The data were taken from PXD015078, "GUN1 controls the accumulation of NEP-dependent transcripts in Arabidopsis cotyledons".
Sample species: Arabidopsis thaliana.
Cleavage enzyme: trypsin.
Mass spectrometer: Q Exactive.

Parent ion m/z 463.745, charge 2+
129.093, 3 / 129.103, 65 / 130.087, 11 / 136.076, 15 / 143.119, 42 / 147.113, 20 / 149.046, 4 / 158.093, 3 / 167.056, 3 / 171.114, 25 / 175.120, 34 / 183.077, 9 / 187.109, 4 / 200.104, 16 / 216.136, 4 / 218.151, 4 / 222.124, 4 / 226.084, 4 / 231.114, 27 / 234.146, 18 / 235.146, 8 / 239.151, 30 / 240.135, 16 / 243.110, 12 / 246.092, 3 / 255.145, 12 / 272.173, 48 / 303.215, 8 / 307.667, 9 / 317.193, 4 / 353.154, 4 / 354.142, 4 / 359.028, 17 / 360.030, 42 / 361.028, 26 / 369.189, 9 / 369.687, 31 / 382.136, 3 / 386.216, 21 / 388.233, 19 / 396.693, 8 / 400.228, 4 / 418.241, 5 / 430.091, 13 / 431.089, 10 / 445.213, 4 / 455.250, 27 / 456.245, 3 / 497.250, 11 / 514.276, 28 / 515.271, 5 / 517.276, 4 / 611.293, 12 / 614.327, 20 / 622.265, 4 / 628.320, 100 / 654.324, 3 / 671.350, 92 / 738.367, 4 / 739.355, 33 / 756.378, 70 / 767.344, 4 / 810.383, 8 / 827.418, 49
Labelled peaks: 628.320 is y5; 756.378 is y6; 827.418 is y7; 272.173 is y2; 143.119 is a2; 175.120 is y1; 739.355 is y6-NH3; 514.276 is y4; 171.114 is b2; 386.216 is y3; 200.104 is int(AQ); 243.110 is int(QN); 611.293 is y5-NH3; 255.145 is y2-NH3; 497.250 is y4-NH3; 369.189 is y3-NH3; 810.383 is y7-NH3; 158.093 is y1-NH3
Proposed peptide: VAQNQNPR
Confidence: 99%
Mods: none; Chemical formula: C37H63N15O13; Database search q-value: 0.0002